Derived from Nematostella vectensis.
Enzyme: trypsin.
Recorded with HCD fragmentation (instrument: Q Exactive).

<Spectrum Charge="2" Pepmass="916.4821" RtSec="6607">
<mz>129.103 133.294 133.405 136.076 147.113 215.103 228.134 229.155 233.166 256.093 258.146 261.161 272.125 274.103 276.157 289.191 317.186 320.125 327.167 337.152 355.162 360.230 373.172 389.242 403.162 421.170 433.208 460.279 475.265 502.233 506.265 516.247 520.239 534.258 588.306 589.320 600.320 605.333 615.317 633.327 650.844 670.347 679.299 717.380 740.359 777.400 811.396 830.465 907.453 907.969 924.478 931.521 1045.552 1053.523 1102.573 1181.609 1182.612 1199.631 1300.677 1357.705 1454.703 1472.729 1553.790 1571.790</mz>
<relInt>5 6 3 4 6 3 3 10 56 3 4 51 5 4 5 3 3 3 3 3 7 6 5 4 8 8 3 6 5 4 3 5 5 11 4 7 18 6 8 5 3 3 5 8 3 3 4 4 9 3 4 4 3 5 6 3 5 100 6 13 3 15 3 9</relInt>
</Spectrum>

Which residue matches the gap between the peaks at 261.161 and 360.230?
Spacing 99.069 -> valine (V), residue mass 99.068.

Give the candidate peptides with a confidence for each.
- FIVDGTPGNTIQEALEK: confident, 99%

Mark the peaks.
129.103 y1-H2O; 147.113 y1; 215.103 internal-VD; 233.166 a2; 256.093 internal-DGT-H2O; 258.146 y2-H2O; 261.161 b2; 272.125 internal-VDG; 274.103 internal-DGT; 276.157 y2; 360.230 b3; 373.172 internal-VDGT; 389.242 y3; 460.279 y4; 589.320 y5; 600.320 y11^2+; 605.333 a6; 615.317 b6-H2O; 633.327 b6; 650.844 y12^2+; 670.347 y13-H2O^2+; 717.380 y6; 777.400 y15-H2O^2+; 830.465 y7; 907.969 precursor-NH3^2+; 931.521 y8; 1045.552 y9; 1102.573 y10; 1182.612 y11-NH3; 1199.631 y11; 1300.677 y12; 1357.705 y13; 1472.729 y14; 1553.790 y15-H2O; 1571.790 y15

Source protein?
5'-nucleotidase (NEMVEDRAFT_v1g243427, A7S7S9), residues 82 to 98.

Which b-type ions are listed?
b2, b3 and b6.

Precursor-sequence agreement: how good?
Calculation gives m/z 916.4754, hence an error of +7.3 ppm.